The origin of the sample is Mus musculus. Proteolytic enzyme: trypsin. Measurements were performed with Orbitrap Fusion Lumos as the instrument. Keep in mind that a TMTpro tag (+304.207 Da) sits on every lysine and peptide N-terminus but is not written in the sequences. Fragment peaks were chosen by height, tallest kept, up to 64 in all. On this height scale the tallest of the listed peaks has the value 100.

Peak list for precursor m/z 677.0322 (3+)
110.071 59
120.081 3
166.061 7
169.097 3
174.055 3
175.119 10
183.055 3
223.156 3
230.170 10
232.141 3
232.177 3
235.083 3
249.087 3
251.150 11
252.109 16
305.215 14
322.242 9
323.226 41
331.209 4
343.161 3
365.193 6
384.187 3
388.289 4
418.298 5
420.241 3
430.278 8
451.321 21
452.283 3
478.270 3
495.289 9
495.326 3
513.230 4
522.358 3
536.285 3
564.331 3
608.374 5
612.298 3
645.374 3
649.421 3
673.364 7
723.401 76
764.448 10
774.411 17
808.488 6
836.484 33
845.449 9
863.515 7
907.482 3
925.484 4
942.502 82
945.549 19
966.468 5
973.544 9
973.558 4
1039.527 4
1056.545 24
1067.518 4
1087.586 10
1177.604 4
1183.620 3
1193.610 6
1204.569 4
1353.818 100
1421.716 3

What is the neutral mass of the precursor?
From (m/z − 1.00728) × 3 we get 2028.075 Da.

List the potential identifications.
W[+3.9949]IDIHNPATNEVVGR
Est. probability: 0.90

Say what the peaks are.
110.071 is H immonium | 169.097 is PA internal | 175.119 is y1 | 223.156 is IH-28 internal | 232.141 is y2 | 251.150 is IH internal | 252.109 is HN internal | 305.215 is whole tag | 331.209 is y3 | 343.161 is NEV internal | 365.193 is IHN internal | 384.187 is NPAT internal | 430.278 is y4 | 478.270 is b5-18(2+) | 495.289 is b1 | 513.230 is PATNE internal | 608.374 is b2 | 612.298 is PATNEV internal | 673.364 is y6 | 723.401 is b3 | 774.411 is y7 | 808.488 is a4 | 836.484 is b4 | 845.449 is y8 | 942.502 is y9 | 945.549 is a5 | 973.544 is b5 | 1039.527 is y10-17 | 1056.545 is y10 | 1087.586 is b6 | 1193.610 is y11 | 1421.716 is y13

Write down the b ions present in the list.
b1, b2, b3, b4, b5 and b6.

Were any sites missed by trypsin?
The peptide contains none.